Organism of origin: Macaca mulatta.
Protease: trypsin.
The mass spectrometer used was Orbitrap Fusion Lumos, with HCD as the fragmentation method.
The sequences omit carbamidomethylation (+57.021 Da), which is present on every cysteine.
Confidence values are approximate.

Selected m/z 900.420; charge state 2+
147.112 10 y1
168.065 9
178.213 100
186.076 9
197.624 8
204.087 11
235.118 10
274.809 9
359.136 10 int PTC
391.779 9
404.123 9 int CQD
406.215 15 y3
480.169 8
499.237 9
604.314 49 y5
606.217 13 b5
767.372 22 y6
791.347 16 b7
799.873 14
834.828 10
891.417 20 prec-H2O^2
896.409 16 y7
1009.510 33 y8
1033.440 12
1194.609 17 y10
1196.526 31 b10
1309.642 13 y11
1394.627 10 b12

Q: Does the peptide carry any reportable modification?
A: No modification to report.

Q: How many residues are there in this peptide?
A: Its length is 15 residues.

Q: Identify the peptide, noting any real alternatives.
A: TTCQDGKLEYPTCVK
Probability correct: 0.99
Other possibilities: nothing close

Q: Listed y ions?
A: y1, y3, y5, y6, y7, y8, y10 and y11.

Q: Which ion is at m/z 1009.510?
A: m/z: 1009.510 | Ion: y8 | Description: the last 8 residues (LEYPTCVK), charge 1+